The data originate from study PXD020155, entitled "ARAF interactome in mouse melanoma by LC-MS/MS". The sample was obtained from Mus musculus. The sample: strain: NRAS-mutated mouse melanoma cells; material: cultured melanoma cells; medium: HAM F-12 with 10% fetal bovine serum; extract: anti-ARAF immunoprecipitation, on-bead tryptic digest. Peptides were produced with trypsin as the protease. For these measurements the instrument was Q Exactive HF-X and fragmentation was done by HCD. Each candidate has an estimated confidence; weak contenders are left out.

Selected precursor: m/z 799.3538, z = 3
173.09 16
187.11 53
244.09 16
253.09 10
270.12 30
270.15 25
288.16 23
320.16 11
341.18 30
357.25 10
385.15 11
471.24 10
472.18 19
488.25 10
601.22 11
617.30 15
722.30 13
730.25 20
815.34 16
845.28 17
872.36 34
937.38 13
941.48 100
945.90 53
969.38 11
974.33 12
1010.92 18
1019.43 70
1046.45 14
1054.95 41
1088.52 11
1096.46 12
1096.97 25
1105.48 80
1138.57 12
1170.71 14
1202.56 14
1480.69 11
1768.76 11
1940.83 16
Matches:
1) SVTAFFNWLREAEDEESDHN, near certain
Formula: C104H146N28O38 | Mass error: +1.8 ppm | Bond coverage: 14 of 19 | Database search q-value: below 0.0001 | From protein: Eukaryotic translation initiation factor 4 gamma 1 (Eif4g1, Q6NZJ6) | Measured neutral mass: 2395.040 Da | Order not shown by the fragments: S1-V2, L9-A12, H19-N20
Annotated peaks: {"y2+": 270.12, "y3+": 385.15, "y4+": 472.18, "y5+": 601.22, "y6+": 730.25, "y7+": 845.28, "y8+": 974.33, "y12++": 722.30, "y13++": 815.34, "y14++": 872.36, "y15++": 945.90, "y16++": 1019.43, "y17++": 1054.95, "y18++": 1105.48, "b2+": 187.11, "b3+": 288.16, "y2-NH3+": 253.09, "y15-NH3++": 937.38, "y16-NH3++": 1010.92, "y17-NH3++": 1046.45, "y18-H2O++": 1096.46, "y18-NH3++": 1096.97, "b3-H2O+": 270.15, "b4-H2O+": 341.18, "b5-H2O+": 488.25, "internal TA": 173.09, "internal TAF": 320.16}